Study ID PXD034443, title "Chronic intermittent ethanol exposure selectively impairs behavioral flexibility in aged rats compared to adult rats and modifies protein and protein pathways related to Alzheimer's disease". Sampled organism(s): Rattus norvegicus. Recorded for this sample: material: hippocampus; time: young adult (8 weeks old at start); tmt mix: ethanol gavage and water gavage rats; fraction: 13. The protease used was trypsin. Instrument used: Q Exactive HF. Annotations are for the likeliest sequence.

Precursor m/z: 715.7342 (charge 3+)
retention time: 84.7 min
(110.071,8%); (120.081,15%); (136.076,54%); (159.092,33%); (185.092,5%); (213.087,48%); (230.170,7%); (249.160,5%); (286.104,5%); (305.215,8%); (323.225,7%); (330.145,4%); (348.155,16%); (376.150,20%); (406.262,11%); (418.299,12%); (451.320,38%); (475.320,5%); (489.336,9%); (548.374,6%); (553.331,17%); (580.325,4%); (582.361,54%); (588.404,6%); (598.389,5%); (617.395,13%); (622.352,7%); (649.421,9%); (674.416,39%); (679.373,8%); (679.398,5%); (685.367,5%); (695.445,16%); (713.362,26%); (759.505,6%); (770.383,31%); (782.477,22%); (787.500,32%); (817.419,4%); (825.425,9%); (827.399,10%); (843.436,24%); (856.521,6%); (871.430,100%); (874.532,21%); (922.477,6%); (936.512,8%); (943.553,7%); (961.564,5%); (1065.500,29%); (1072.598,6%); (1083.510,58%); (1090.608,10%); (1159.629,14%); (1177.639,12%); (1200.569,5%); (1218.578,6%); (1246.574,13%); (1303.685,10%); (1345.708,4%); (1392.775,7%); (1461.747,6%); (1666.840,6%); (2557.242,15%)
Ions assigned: y1 451.320, y2 582.361, y3 695.445, y4 782.477, b1 418.299, b2 489.336, b3 617.395, b4 674.416, b5 787.500, b6 874.532, b7 961.564, b8 1090.608, b9 1177.639, b6-H2O 856.521, b7-H2O 943.553, b8-H2O 1072.598, b9-H2O 1159.629, b10-H2O 1345.708, a5 759.505, immonium W 159.092, tag ion 305.215
First choice: (tmtpro)-IAQGLSSESWSIMK(tmtpro) [99%]
Modified residues: a TMTpro tag on the N-terminus and a TMTpro tag on K14
Chemical formula: C83[13C]14H159N19[15N]4O28S
Theoretical neutral mass: 2144.1797 Da
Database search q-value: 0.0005